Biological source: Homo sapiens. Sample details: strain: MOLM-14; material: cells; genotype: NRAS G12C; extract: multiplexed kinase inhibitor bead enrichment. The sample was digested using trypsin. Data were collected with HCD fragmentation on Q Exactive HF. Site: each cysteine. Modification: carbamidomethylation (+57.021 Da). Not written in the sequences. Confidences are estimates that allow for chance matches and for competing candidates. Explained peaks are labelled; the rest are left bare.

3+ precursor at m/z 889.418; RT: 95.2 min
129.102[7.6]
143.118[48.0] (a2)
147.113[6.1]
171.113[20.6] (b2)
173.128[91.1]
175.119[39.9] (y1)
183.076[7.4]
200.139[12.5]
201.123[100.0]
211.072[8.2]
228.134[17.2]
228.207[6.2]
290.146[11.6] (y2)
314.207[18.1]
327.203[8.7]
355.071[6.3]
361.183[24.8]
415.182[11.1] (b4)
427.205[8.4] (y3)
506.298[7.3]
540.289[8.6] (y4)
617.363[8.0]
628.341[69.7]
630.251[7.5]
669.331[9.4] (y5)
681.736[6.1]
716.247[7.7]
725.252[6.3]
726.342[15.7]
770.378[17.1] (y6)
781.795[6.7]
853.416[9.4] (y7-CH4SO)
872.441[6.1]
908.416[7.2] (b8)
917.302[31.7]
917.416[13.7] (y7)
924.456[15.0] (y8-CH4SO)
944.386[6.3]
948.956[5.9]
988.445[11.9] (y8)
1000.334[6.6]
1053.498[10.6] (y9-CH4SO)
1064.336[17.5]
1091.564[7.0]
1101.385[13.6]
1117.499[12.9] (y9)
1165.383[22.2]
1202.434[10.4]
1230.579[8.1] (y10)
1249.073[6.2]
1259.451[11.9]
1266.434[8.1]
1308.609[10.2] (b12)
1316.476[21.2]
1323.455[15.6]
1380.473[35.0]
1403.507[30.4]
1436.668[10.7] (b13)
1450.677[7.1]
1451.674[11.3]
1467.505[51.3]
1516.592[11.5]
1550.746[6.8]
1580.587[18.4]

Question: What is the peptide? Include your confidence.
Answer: AVEDINEHITDAQLEAM[Oxidation]TELHDR
Estimated confidence: 0.99

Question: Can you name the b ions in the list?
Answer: b2, b4, b8, b12 and b13.

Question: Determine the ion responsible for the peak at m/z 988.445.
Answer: The identity of the m/z 988.445 peak is y8: the last 8 residues (AMTELHDR), charge 1+.